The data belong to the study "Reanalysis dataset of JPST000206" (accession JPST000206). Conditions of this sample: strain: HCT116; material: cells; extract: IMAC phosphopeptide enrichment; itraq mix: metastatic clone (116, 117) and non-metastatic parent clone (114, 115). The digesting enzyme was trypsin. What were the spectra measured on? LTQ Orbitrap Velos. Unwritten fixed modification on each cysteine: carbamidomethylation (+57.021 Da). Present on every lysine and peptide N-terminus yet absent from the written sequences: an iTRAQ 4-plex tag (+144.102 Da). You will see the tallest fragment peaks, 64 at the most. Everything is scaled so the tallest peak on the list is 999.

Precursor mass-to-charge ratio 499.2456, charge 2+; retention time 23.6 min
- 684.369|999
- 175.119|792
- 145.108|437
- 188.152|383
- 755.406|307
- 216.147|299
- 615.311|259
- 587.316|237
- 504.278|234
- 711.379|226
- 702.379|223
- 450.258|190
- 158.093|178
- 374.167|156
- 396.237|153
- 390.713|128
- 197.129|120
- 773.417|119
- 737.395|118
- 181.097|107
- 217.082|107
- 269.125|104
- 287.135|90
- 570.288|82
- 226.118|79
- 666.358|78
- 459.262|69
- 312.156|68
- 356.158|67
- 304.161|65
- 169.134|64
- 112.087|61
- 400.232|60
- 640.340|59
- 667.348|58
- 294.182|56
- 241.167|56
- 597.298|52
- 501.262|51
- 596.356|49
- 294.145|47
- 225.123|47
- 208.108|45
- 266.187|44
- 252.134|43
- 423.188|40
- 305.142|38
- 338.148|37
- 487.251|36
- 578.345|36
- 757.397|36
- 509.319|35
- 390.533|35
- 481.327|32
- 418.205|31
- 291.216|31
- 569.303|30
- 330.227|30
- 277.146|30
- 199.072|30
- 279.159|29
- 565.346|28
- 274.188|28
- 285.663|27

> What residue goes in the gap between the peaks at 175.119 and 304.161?
Gap: 129.042 | Match: glutamate (E) | Residue mass: 129.043

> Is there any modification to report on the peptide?
Yes. What should be reported: phosphorylation on T3.

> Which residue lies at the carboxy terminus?
It is arginine (R).

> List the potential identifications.
APT[Phospho]ISER
Probability: 99%
Alternative assignments: -

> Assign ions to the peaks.
112.087 [imm(R-NH3)]; 145.108 [cleaved tag]; 158.093 [y1-NH3]; 175.119 [y1]; 188.152 [a1]; 199.072 [int(SE-H2O)]; 216.147 [b1]; 217.082 [int(SE)]; 287.135 [y2-NH3]; 304.161 [y2]; 374.167 [y3-NH3]; 396.237 [b3-H3PO4]; 450.258 [prec-H3PO4++]; 487.251 [y4-NH3]; 504.278 [y4]; 509.319 [b4-H3PO4]; 587.316 [y5-H3PO4]; 596.356 [b5-H3PO4]; 684.369 [y6-H3PO4]

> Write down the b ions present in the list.
b1.

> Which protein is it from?
Serine/threonine-protein kinase OSR1 (OXSR1, O95747), residues 308 to 314.

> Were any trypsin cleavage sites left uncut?
None were missed.

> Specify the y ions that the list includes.
y1, y2 and y4.